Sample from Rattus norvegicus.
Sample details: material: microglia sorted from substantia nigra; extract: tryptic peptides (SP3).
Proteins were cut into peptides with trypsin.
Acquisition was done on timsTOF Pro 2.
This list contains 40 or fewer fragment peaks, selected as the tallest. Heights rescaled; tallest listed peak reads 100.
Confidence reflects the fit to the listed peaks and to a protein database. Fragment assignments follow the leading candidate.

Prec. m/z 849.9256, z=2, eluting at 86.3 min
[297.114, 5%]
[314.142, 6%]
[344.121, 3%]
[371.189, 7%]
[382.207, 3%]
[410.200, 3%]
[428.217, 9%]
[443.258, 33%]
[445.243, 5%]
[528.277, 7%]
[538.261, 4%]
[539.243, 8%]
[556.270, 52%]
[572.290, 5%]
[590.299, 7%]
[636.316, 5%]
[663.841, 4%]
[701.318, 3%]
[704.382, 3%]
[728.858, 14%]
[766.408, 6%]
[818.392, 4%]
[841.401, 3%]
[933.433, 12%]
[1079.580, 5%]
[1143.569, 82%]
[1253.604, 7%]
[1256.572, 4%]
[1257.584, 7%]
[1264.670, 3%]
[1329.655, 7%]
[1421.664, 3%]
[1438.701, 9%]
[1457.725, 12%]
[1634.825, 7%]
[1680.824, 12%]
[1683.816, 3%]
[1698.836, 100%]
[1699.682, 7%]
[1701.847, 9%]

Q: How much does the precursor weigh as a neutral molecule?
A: Take the m/z, subtract 1.00728, multiply what remains by 2, and you get 1697.837 Da.

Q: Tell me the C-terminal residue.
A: Lysine, symbol K.

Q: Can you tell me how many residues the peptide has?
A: It has 15 residues.

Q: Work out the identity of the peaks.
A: 314.142: internal-QGQ; 371.189: b3; 410.200: b4-H2O; 428.217: b4; 443.258: y4; 528.277: a5; 538.261: b5-H2O; 539.243: b5-NH3; 556.270: b5; 572.290: y10++; 590.299: y5; 636.316: y11++; 701.318: internal-PIDDLM[Oxidation]; 728.858: y13++; 766.408: b7; 818.392: y7; 841.401: precursor-NH3++; 933.433: y8; 1143.569: y10; 1253.604: y11-H2O; 1256.572: b11; 1438.701: y13-H2O; 1698.836: precursor

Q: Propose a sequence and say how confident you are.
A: {"LEQGQPIDDLM[Oxidation]PAQK": "99%"}